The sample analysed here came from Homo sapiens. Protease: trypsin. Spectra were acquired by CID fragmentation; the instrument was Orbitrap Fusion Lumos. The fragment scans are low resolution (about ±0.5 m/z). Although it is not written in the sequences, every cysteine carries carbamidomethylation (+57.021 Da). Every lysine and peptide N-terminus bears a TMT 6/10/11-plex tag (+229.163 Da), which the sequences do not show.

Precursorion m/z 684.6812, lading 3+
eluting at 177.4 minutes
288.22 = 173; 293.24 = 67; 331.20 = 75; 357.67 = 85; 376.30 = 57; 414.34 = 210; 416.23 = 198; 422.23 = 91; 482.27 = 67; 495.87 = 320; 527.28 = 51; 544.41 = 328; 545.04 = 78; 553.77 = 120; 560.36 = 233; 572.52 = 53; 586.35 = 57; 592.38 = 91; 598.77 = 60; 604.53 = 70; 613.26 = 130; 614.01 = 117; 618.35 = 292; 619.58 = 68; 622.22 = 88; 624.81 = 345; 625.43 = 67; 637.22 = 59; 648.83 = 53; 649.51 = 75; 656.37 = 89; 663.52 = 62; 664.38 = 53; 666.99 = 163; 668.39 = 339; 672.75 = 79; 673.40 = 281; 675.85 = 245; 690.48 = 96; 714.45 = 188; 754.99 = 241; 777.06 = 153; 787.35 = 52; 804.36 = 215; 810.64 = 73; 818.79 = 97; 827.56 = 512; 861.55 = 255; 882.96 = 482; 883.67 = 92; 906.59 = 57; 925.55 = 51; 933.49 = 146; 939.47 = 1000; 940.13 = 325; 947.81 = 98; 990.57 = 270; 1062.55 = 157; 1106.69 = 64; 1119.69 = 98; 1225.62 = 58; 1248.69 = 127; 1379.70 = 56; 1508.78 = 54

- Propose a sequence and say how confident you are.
  * EVQQLYEEMEQQIR | confident

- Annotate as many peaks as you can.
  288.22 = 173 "y2"; 293.24 = 67 "unassigned"; 331.20 = 75 "a1"; 357.67 = 85 "unassigned"; 376.30 = 57 "unassigned"; 414.34 = 210 "b5 2+"; 416.23 = 198 "y3"; 422.23 = 91 "unassigned"; 482.27 = 67 "unassigned"; 495.87 = 320 "b6 2+"; 527.28 = 51 "y4-NH3"; 544.41 = 328 "y4"; 545.04 = 78 "unassigned"; 553.77 = 120 "unassigned"; 560.36 = 233 "b7 2+"; 572.52 = 53 "unassigned"; 586.35 = 57 "b3"; 592.38 = 91 "unassigned"; 598.77 = 60 "unassigned"; 604.53 = 70 "y9-H2O 2+"; 613.26 = 130 "y9 2+"; 614.01 = 117 "unassigned"; 618.35 = 292 "unassigned"; 619.58 = 68 "unassigned"; 622.22 = 88 "unassigned"; 624.81 = 345 "b8 2+"; 625.43 = 67 "unassigned"; 637.22 = 59 "unassigned"; 648.83 = 53 "unassigned"; 649.51 = 75 "unassigned"; 656.37 = 89 "y5-NH3"; 663.52 = 62 "unassigned"; 664.38 = 53 "unassigned"; 666.99 = 163 "unassigned"; 668.39 = 339 "unassigned"; 672.75 = 79 "unassigned"; 673.40 = 281 "y5"; 675.85 = 245 "unassigned"; 690.48 = 96 "b9 2+"; 714.45 = 188 "b4"; 754.99 = 241 "b10 2+"; 777.06 = 153 "unassigned"; 787.35 = 52 "y6-NH3"; 804.36 = 215 "y6"; 810.64 = 73 "unassigned"; 818.79 = 97 "b11 2+"; 827.56 = 512 "b5"; 861.55 = 255 "unassigned"; 882.96 = 482 "b12 2+"; 883.67 = 92 "unassigned"; 906.59 = 57 "unassigned"; 925.55 = 51 "unassigned"; 933.49 = 146 "y7"; 939.47 = 1000 "b13 2+"; 940.13 = 325 "unassigned"; 947.81 = 98 "unassigned"; 990.57 = 270 "b6"; 1062.55 = 157 "y8"; 1106.69 = 64 "unassigned"; 1119.69 = 98 "b7"; 1225.62 = 58 "y9"; 1248.69 = 127 "b8"; 1379.70 = 56 "b9"; 1508.78 = 54 "b10"